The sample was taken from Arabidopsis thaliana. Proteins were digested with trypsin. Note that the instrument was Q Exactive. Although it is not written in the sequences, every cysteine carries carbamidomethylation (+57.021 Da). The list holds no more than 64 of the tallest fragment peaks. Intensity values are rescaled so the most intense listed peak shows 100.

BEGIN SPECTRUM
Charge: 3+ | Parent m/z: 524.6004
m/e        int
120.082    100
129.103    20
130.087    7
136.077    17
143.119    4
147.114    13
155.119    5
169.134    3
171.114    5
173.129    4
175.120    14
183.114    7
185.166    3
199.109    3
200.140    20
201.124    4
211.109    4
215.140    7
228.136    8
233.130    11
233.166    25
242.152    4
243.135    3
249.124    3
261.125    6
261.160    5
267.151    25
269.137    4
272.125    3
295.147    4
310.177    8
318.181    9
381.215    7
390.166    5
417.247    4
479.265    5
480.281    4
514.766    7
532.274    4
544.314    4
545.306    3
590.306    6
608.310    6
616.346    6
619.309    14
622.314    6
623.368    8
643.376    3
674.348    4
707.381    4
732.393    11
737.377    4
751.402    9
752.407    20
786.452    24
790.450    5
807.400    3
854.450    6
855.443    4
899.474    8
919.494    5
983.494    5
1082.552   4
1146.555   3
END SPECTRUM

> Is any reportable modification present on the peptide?
Yes (oxidation on M11).

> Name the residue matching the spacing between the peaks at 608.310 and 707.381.
The separation is 99.071, consistent with valine (V) at residue mass 99.068.

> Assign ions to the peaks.
| m/z | ion |
|---|---|
| 147.114 | y1 +K |
| 479.265 | y4 +GM[+15.9949]K |
| 608.310 | y5 +E |
| 707.381 | y6 +V |
| 854.450 | y7 +F |
| 983.494 | y8 +E |
| 1146.555 | y9 +Y |
| 622.314 | y10²⁺ +P |
| 228.136 | b2 +NL |
| 129.103 | y1-H2O |
| 130.087 | y1-NH3 |
| 544.314 | y5-CH4SO |
| 590.306 | y5-H2O |
| 790.450 | y7-CH4SO |
| 919.494 | y8-CH4SO |
| 211.109 | b2-NH3 |
| 200.140 | a2 |
| 390.166 | int. PYE |
| 120.082 | imm F |
| 136.077 | imm Y |

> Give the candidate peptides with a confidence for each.
NLTPYEFVEGM[+15.9949]KK (confidence 99%)

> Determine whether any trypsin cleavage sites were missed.
1 skipped, after K12.

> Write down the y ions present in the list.
y1, y4, y5, y6, y7, y8, y9 and y10.

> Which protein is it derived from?
ATP-citrate synthase beta chain protein 1 (ACLB-1, Q9C522), residues 466 to 478 (not unique: other genes encoding it, 4).